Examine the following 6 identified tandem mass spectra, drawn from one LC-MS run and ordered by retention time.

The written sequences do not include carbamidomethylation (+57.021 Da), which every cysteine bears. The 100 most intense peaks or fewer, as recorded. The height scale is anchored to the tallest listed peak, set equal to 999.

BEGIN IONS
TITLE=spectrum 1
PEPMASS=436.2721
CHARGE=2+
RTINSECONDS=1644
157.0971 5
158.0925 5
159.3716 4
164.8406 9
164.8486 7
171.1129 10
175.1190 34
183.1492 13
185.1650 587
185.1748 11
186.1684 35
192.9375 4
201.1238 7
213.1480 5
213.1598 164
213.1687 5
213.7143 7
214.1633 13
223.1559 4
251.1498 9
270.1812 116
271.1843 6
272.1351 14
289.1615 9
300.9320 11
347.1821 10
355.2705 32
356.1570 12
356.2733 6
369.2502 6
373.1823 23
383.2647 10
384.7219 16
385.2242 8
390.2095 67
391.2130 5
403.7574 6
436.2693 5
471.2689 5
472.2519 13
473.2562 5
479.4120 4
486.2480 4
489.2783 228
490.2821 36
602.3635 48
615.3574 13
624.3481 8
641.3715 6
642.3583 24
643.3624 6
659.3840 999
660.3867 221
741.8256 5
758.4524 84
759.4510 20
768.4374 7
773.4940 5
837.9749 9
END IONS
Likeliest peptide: LVGIVTNR 99%
Molecular formula: C38H70N12O11 | Cleavages seen: 7 of 7 | Measured neutral mass: 870.530 Da | Residues the ladder does not order: none
Matched peaks:
mz,ion
175.1190,y1
289.1615,y2
390.2095,y3
489.2783,y4
602.3635,y5
659.3840,y6
758.4524,y7
213.1598,b2
270.1812,b3
383.2647,b4
158.0925,y1-NH3
272.1351,y2-NH3
373.1823,y3-NH3
471.2689,y4-H2O
472.2519,y4-NH3
641.3715,y6-H2O
642.3583,y6-NH3
185.1650,a2
355.2705,a4
436.2693,p^2
157.0971,int VG
171.1129,int GI
201.1238,int VT
369.2502,int VGIV
186.1684,a2 13C
214.1633,b2 13C
271.1843,b3 13C
356.2733,a4 13C
391.2130,y3 13C
473.2562,y4-NH3 13C
490.2821,y4 13C
643.3624,y6-NH3 13C
660.3867,y6 13C
759.4510,y7 13C

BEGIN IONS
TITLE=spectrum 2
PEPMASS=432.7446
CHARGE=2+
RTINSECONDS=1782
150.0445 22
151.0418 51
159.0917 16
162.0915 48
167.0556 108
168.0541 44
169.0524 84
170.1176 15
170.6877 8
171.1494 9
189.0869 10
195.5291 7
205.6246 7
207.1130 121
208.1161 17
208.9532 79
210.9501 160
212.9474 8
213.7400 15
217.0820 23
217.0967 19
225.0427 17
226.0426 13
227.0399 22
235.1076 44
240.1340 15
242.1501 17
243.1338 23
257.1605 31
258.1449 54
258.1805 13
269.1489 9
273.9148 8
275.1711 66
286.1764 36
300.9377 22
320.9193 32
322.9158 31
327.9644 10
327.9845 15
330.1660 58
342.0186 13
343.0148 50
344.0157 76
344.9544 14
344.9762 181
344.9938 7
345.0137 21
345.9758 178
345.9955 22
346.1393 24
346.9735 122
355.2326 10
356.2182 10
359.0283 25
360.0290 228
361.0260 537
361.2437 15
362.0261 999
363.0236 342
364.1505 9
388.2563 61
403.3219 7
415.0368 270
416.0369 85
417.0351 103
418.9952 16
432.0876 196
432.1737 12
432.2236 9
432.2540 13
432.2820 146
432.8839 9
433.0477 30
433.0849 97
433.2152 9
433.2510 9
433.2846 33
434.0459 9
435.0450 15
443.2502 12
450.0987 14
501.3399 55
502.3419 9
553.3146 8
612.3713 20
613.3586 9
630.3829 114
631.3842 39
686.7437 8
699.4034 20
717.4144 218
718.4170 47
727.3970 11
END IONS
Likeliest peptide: FSELLQK 99%
Molecular formula: C40H65N9O12 | Cleavages seen: 5 of 6 | Measured neutral mass: 863.475 Da | Residues the ladder does not order: Q6-K7
Matched peaks:
mz,ion
275.1711,y2
388.2563,y3
501.3399,y4
630.3829,y5
717.4144,y6
235.1076,b2
364.1505,b3
257.1605,y2-H2O
258.1449,y2-NH3
612.3713,y5-H2O
613.3586,y5-NH3
699.4034,y6-H2O
217.0967,b2-H2O
346.1393,b3-H2O
207.1130,a2
208.1161,a2 13C
502.3419,y4 13C
631.3842,y5 13C
718.4170,y6 13C

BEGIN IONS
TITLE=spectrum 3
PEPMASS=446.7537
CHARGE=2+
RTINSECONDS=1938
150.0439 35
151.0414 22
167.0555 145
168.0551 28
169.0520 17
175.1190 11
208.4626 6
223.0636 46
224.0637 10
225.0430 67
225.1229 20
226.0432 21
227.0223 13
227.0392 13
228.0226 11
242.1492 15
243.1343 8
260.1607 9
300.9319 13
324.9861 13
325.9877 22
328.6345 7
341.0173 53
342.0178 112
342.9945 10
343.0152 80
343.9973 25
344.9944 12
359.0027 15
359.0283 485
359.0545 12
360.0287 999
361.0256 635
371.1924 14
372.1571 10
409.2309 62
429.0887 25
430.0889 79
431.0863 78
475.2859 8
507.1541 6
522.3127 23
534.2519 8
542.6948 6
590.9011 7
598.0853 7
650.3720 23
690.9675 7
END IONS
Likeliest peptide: (+42.01)-SLQIPHR 90%
Molecular formula: C39H65N13O11 | Cleavages seen: 4 of 6 | Measured neutral mass: 891.493 Da | Residues the ladder does not order: S1-L2, P5-H6
Matched peaks:
mz,ion
175.1190,y1
409.2309,y3
522.3127,y4
650.3720,y5
243.1343,b2
371.1924,b3
225.1229,b2-H2O

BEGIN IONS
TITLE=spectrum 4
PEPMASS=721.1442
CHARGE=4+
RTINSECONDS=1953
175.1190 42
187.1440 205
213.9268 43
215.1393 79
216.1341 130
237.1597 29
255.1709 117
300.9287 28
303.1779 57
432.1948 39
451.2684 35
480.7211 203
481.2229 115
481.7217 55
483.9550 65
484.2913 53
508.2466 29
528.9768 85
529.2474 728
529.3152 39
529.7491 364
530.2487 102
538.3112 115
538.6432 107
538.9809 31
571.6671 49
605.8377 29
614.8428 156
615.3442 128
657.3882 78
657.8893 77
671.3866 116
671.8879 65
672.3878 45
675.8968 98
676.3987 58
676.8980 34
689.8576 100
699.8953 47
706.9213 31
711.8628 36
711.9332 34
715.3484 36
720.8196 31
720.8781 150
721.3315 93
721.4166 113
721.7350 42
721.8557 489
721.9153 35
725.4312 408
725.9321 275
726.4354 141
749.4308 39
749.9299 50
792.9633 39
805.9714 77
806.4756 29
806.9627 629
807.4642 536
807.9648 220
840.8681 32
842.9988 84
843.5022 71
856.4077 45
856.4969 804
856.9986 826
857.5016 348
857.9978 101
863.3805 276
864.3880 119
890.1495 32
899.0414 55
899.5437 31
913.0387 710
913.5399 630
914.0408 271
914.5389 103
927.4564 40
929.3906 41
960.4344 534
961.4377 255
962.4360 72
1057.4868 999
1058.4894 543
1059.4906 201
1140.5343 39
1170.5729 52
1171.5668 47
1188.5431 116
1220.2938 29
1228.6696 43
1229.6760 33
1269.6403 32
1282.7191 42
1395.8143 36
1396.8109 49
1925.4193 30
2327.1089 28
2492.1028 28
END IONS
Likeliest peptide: TISKPKGSVRAPQVYVLPPPEEEMTK 90%
Molecular formula: C129H213N33O39S | Cleavages seen: 9 of 25 | Measured neutral mass: 2880.548 Da | Residues the ladder does not order: T1-I2, S3-Q13, P20-E22, E23-K26
Matched peaks:
mz,ion
508.2466,y4
863.3805,y7
432.1948,y7^2
960.4344,y8
480.7211,y8^2
1057.4868,y9
529.2474,y9^2
1170.5729,y10
1269.6403,y11
215.1393,b2
675.8968,b13^2
725.4312,b14^2
483.9550,b14^3
806.9627,b15^2
538.3112,b15^3
856.4969,b16^2
913.0387,b17^2
187.1440,a2
216.1341,int SK
481.2229,y8^2 13C
481.7217,y8^2 13C2
484.2913,b14^3 13C
529.7491,y9^2 13C
530.2487,y9^2 13C2
538.6432,b15^3 13C
538.9809,b15^3 13C2
676.3987,b13^2 13C
676.8980,b13^2 13C2
725.9321,b14^2 13C
726.4354,b14^2 13C2
807.4642,b15^2 13C
807.9648,b15^2 13C2
856.9986,b16^2 13C
857.5016,b16^2 13C2
857.9978,b16^2 13C3
864.3880,y7 13C
913.5399,b17^2 13C
914.0408,b17^2 13C2
914.5389,b17^2 13C3
961.4377,y8 13C
962.4360,y8 13C2
1058.4894,y9 13C
1059.4906,y9 13C2
1171.5668,y10 13C

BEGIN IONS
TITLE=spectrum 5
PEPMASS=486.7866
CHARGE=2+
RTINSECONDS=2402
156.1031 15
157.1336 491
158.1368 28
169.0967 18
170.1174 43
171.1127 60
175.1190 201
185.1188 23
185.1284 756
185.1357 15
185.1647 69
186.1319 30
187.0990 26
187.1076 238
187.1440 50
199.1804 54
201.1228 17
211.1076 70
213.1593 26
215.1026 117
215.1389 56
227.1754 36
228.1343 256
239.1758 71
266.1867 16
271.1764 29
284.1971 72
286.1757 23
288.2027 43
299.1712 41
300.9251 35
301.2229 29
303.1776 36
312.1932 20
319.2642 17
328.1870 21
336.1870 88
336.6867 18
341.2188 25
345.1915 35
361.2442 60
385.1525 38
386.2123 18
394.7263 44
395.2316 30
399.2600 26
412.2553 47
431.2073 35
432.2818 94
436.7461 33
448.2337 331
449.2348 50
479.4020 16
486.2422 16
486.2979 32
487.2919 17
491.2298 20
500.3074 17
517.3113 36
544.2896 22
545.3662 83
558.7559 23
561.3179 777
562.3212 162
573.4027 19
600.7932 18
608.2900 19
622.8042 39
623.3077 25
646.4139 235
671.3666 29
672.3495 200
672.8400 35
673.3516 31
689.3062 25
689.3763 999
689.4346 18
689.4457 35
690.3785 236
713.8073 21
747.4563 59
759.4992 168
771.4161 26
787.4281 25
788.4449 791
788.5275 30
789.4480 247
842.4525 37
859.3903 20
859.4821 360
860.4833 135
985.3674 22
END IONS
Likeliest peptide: LAVQLCIR 99%
Molecular formula: C42H77N13O11S | Cleavages seen: 7 of 7 | Measured neutral mass: 971.559 Da | Residues the ladder does not order: none
Matched peaks:
mz,ion
175.1190,y1
288.2027,y2
448.2337,y3
561.3179,y4
689.3763,y5
345.1915,y5^2
788.4449,y6
394.7263,y6^2
859.4821,y7
185.1284,b2
284.1971,b3
412.2553,b4
271.1764,y2-NH3
431.2073,y3-NH3
544.2896,y4-NH3
672.3495,y5-NH3
771.4161,y6-NH3
386.2123,y6-NH3^2
842.4525,y7-NH3
266.1867,b3-H2O
157.1336,a2
171.1127,int AV
228.1343,int VQ
299.1712,int AVQ
341.2188,int VQL
158.1368,a2 13C
186.1319,b2 13C
395.2316,y6^2 13C
449.2348,y3 13C
562.3212,y4 13C
673.3516,y5-NH3 13C
690.3785,y5 13C
789.4480,y6 13C
860.4833,y7 13C

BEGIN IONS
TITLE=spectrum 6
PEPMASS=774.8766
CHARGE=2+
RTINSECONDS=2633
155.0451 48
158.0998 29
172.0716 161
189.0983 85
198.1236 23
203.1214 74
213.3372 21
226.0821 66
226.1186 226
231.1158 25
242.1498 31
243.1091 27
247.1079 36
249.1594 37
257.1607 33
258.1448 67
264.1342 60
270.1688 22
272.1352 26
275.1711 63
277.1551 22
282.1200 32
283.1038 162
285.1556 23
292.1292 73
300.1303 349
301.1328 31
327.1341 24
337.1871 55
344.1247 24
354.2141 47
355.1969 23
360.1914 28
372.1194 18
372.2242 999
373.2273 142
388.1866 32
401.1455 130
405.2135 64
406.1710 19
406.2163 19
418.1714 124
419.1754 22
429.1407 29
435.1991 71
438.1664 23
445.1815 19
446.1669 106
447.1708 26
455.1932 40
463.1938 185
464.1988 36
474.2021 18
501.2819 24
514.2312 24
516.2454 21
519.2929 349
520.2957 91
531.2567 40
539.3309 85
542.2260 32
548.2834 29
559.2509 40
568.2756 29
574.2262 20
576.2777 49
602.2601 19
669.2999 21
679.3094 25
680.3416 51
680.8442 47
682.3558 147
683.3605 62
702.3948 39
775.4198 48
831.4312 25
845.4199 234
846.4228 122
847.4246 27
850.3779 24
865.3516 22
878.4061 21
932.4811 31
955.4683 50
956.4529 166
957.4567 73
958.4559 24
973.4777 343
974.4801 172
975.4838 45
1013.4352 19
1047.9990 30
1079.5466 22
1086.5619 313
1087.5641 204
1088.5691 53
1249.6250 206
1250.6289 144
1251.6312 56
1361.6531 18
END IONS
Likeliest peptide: GNQYIQYYFPQK 99%
Molecular formula: C74H101N17O20 | Cleavages seen: 9 of 11 | Measured neutral mass: 1547.739 Da | Residues the ladder does not order: G1-N2, Q11-K12
Matched peaks:
mz,ion
275.1711,y2
372.2242,y3
519.2929,y4
682.3558,y5
845.4199,y6
973.4777,y7
1086.5619,y8
1249.6250,y9
172.0716,b2
300.1303,b3
463.1938,b4
576.2777,b5
257.1607,y2-H2O
258.1448,y2-NH3
354.2141,y3-H2O
355.1969,y3-NH3
501.2819,y4-H2O
956.4529,y7-NH3
155.0451,b2-NH3
282.1200,b3-H2O
283.1038,b3-NH3
445.1815,b4-H2O
446.1669,b4-NH3
559.2509,b5-NH3
850.3779,b7-NH3
1013.4352,b8-NH3
272.1352,a3
435.1991,a4
548.2834,a5
198.1236,int PQ-CO
226.1186,int PQ
242.1498,int IQ
243.1091,int NQ
249.1594,int YI-CO
264.1342,int QY-CO
277.1551,int YI
292.1292,int QY
327.1341,int YY
405.2135,int QYI
406.1710,int NQY
455.1932,int QYY
474.2021,int YYF
568.2756,int YIQY
602.2601,int QYYF
301.1328,b3 13C
373.2273,y3 13C
406.2163,int QYI 13C
447.1708,b4-NH3 13C
464.1988,b4 13C
520.2957,y4 13C
683.3605,y5 13C
846.4228,y6 13C
847.4246,y6 13C2
957.4567,y7-NH3 13C
958.4559,y7-NH3 13C2
974.4801,y7 13C
975.4838,y7 13C2
1087.5641,y8 13C
1088.5691,y8 13C2
1250.6289,y9 13C
1251.6312,y9 13C2

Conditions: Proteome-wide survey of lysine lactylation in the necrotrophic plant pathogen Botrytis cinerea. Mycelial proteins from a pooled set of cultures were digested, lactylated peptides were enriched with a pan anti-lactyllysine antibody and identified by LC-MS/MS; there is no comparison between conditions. Sample conditions: organism: Botrytis cinerea; strain: B05.10; material: mycelium; genotype: wild type; medium: YEPD; extract: anti-lactyllysine enriched tryptic peptides. Digestion of the proteins employed trypsin. Acquired on Q Exactive HF with HCD.